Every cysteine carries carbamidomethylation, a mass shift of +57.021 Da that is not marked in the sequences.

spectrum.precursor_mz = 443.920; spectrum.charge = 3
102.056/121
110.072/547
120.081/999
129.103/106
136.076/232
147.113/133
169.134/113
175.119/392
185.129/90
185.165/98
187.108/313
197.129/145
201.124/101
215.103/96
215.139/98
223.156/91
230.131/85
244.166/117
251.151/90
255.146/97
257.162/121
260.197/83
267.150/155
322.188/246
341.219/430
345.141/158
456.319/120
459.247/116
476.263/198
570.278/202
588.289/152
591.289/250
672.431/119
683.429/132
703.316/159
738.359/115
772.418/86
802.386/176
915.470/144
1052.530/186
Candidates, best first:
1) TGADVSVIFVPPK: 0.90
PTMs: none
Calculated mass: 1328.7340 Da
Bonds covered: 4 of 12
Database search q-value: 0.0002
Species: Streptomyces rimosus
Neutral mass: 1328.738 Da
What each peak is: 120.081 Imm-F | 129.103 y1-H2O | 147.113 y1 | 244.166 y2 | 341.219 y3 | 345.141 b4

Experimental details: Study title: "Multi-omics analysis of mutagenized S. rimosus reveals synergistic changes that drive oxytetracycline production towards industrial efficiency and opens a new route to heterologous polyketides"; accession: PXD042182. Organism: Streptomyces rimosus subsp. rimosus. Experimental condition: material: cells. Cleaved with trypsin. Run on Q Exactive HF. The software merged each recognised isotope cluster into one peak at charge 1.